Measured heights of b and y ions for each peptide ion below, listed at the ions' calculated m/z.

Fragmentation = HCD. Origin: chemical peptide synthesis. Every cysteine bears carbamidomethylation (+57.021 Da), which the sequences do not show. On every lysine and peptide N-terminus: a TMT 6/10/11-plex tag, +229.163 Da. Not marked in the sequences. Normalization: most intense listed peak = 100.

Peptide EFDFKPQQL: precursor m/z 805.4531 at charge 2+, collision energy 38
<1251.693, 7> = y8|<1125.635, 9> = b5
<1104.625, 5> = y7|<989.598, 16> = y6
<842.530, 13> = y5|<768.377, 25> = b4
<739.906, 16> = b8(2+)|<675.877, 28> = b7(2+)
<621.308, 100> = b3|<611.847, 5> = b6(2+)
<563.321, 53> = b5(2+)|<506.281, 14> = b2
<485.272, 20> = y4|<359.213, 47> = b1
<260.160, 8> = y2|<132.102, 2> = y1

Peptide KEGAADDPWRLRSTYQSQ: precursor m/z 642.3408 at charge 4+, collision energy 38
<1145.620, 1> = b7|<982.495, 1> = y8
<768.881, 3> = y12(2+)|<711.368, 66> = y11(2+)
<621.840, 1> = b8(2+)|<573.314, 100> = b7(2+)
<515.800, 22> = b6(2+)|<458.287, 4> = b5(2+)
<422.768, 3> = b4(2+)|<387.250, 2> = b3(2+)
<358.739, 5> = b2(2+)|<294.218, 2> = b1(2+)
<234.108, 6> = y2|<147.076, 7> = y1

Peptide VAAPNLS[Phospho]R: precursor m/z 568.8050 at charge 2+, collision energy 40
<795.493, 4> = b6|<682.409, 36> = b5
<471.313, 100> = b3|<400.276, 49> = b2
<329.239, 47> = b1|<175.119, 29> = y1

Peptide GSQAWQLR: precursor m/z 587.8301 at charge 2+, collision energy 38
<888.469, 30> = y7|<887.457, 41> = b6
<801.437, 6> = y6|<759.399, 47> = b5
<673.378, 8> = y5|<602.341, 8> = y4
<573.319, 100> = b4|<502.282, 34> = b3
<416.262, 6> = y3|<374.224, 9> = b2
<288.203, 9> = y2|<287.192, 11> = b1
<175.119, 82> = y1

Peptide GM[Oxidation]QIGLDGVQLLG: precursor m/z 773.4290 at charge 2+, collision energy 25
<1357.735, 16> = b11|<1244.651, 59> = b10
<1116.592, 100> = b9|<1017.524, 91> = b8
<960.502, 50> = b7|<845.475, 62> = b6
<732.391, 28> = b5|<675.370, 69> = b4
<562.286, 16> = b3|<430.266, 16> = y4
<302.207, 16> = y3|<189.123, 16> = y2

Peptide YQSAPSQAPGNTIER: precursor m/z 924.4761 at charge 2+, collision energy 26
<1673.833, 13> = b14|<1455.719, 18> = y14
<1330.659, 4> = b11|<1327.660, 23> = y13
<1240.628, 16> = y12|<1169.591, 87> = y11
<1072.538, 4> = y10|<1062.542, 53> = b8
<991.505, 22> = b7|<985.506, 3> = y9
<857.448, 19> = y8|<786.410, 45> = y7
<776.414, 3> = b5|<728.363, 2> = y14(2+)
<689.358, 2> = y6|<679.361, 100> = b4
<632.336, 2> = y5|<608.324, 32> = b3
<521.292, 38> = b2|<518.293, 5> = y4
<417.246, 5> = y3|<393.234, 40> = b1
<304.162, 5> = y2|<175.119, 43> = y1

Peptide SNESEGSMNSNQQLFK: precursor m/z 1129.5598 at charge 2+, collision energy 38
<1622.691, 5> = b13|<1494.633, 8> = b12
<1482.757, 6> = y11|<1366.574, 9> = b11
<1252.531, 7> = b10|<1207.663, 9> = y8
<1165.499, 16> = b9|<1093.620, 15> = y7
<1051.456, 17> = b8|<1006.588, 13> = y6
<920.416, 35> = b7|<833.384, 22> = b6
<776.362, 46> = b5|<764.487, 29> = y4
<647.320, 31> = b4|<636.428, 49> = y3
<560.288, 50> = b3|<523.344, 91> = y2
<431.245, 32> = b2|<376.276, 100> = y1
<317.202, 34> = b1

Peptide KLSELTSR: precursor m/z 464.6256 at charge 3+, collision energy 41
<805.441, 21> = y7|<692.357, 15> = y6
<605.325, 9> = y5|<565.863, 8> = b6(2+)
<515.339, 24> = b5(2+)|<476.283, 26> = y4
<458.797, 98> = b4(2+)|<394.276, 23> = b3(2+)
<363.199, 8> = y3|<350.760, 9> = b2(2+)
<294.218, 18> = b1(2+)|<262.151, 11> = y2
<175.119, 100> = y1

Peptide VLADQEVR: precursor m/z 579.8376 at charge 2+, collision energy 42
<885.488, 31> = b6|<830.437, 27> = y7
<756.445, 32> = b5|<717.353, 11> = y6
<646.315, 6> = y5|<628.387, 78> = b4
<531.289, 88> = y4|<513.360, 31> = b3
<442.323, 41> = b2|<403.230, 6> = y3
<329.239, 55> = b1|<274.187, 100> = y2
<175.119, 79> = y1

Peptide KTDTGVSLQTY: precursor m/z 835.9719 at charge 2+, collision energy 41
<1388.815, 1> = b9|<1260.756, 3> = b8
<1147.672, 17> = b7|<1060.640, 17> = b6
<961.572, 32> = b5|<904.550, 10> = b4
<803.503, 37> = b3|<694.911, 7> = b9(2+)
<688.476, 5> = b2|<630.882, 12> = b8(2+)
<587.428, 23> = b1|<574.340, 93> = b7(2+)
<530.824, 64> = b6(2+)|<481.290, 100> = b5(2+)
<283.129, 12> = y2|<182.081, 28> = y1

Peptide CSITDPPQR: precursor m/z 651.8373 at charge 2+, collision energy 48
<806.392, 18> = b5|<691.365, 5> = b4
<590.317, 9> = b3|<497.283, 100> = y4
<477.233, 25> = b2|<400.230, 14> = y3
<390.201, 20> = b1|<303.178, 5> = y2
<175.119, 29> = y1

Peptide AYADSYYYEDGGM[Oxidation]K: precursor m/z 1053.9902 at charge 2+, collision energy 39
<1470.626, 8> = b10|<1355.599, 3> = b9
<1226.557, 9> = b8|<1063.493, 24> = b7
<900.430, 31> = b6|<737.367, 37> = b5
<650.335, 100> = b4|<637.354, 9> = y4
<535.308, 24> = b3|<464.271, 43> = b2
<376.276, 37> = y1|<301.207, 68> = b1

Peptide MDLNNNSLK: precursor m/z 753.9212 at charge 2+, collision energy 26
<1146.632, 31> = y8|<1131.567, 24> = b8
<1031.605, 60> = y7|<1018.482, 17> = b7
<931.451, 15> = b6|<918.521, 30> = y6
<817.408, 16> = b5|<804.478, 20> = y5
<703.365, 20> = b4|<690.435, 17> = y4
<589.322, 24> = b3|<576.392, 20> = y3
<489.360, 17> = y2|<476.238, 100> = b2
<376.276, 63> = y1|<361.211, 32> = b1

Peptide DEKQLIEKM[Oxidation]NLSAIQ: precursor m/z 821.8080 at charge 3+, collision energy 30
<1278.693, 4> = y9|<1159.174, 31> = b14(2+)
<1149.650, 4> = y8|<1102.632, 36> = b13(2+)
<1067.113, 16> = b12(2+)|<1060.114, 4> = y14(2+)
<1023.597, 18> = b11(2+)|<995.592, 4> = y13(2+)
<967.055, 13> = b10(2+)|<959.556, 2> = b4
<836.516, 20> = b8(2+)|<657.887, 24> = b7(2+)
<593.366, 40> = b6(2+)|<536.824, 36> = b5(2+)
<480.282, 18> = b4(2+)|<474.240, 7> = b2
<418.230, 4> = y4|<416.252, 2> = b3(2+)
<345.197, 18> = b1|<331.198, 4> = y3
<260.160, 44> = y2|<147.076, 100> = y1